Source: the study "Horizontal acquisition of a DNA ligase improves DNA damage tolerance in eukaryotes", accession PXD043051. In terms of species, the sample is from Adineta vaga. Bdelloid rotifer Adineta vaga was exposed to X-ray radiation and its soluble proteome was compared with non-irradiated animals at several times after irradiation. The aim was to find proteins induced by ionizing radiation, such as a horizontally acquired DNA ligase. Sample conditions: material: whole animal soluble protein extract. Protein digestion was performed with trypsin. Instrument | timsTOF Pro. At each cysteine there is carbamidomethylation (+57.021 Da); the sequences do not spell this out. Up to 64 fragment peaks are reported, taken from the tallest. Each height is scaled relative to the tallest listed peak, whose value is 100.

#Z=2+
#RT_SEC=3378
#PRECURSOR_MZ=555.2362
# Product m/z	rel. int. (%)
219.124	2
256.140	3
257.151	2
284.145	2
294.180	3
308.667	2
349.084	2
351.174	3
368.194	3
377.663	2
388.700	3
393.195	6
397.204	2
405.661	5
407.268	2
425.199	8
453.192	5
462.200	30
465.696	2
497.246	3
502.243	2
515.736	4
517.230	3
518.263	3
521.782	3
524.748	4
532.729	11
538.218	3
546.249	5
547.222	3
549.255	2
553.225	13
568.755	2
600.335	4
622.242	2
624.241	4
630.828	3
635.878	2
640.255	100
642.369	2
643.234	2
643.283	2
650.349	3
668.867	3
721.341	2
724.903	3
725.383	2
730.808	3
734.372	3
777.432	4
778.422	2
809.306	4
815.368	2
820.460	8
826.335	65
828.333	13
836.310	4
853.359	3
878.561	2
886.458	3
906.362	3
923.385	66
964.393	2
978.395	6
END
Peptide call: WPWSCSMR
Reliability: 0.99
Other candidates: n/a
Modifications: only the fixed ones
Chemical formula: C49H68N14O12S2
Matched intensity: 63%
Backbone bonds with an ion: 5 of 7
Measured neutral mass: 1108.458 Da
Order not fixed by the main ion series: S6-R8
Fragment assignments:
  256.140 a2
  284.145 b2
  393.195 y3
  453.192 y7-H2O++
  462.200 y7++
  553.225 y4
  622.242 y5-H2O
  640.255 y5
  809.306 y6-NH3
  826.335 y6
  906.362 y7-NH3
  923.385 y7